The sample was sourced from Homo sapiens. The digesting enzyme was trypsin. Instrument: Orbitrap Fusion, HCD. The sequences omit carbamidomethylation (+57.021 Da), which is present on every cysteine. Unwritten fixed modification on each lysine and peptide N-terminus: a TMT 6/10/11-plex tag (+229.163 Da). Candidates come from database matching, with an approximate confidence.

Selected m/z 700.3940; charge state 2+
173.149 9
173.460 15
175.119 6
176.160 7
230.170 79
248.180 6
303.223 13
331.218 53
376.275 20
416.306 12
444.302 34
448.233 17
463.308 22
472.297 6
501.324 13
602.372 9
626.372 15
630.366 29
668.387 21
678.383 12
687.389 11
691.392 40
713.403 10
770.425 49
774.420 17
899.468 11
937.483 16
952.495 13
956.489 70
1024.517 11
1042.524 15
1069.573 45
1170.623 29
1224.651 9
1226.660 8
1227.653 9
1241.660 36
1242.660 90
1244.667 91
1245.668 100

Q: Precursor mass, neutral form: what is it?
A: 1398.773 Da, which is the difference m/z − 1.00728 multiplied by 2.

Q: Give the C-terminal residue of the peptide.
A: K, that is, lysine.

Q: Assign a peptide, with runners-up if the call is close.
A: TIGEGSYSK (confident)

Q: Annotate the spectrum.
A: 230.170 (cleaved tag) | 956.489 (y7) | 331.218 (b1) | 770.425 (y5) | 1069.573 (y8) | 691.392 (precursor-18^2+) | 444.302 (b2) | 630.366 (b4) | 463.308 (y2) | 376.275 (y1) | 774.420 (b6) | 937.483 (b7) | 626.372 (y3) | 501.324 (b3) | 303.223 (a1) | 416.306 (a2) | 899.468 (y6) | 687.389 (b5) | 1024.517 (b8) | 713.403 (y4) | 602.372 (a4)

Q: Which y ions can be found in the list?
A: y1, y2, y3, y4, y5, y6, y7 and y8.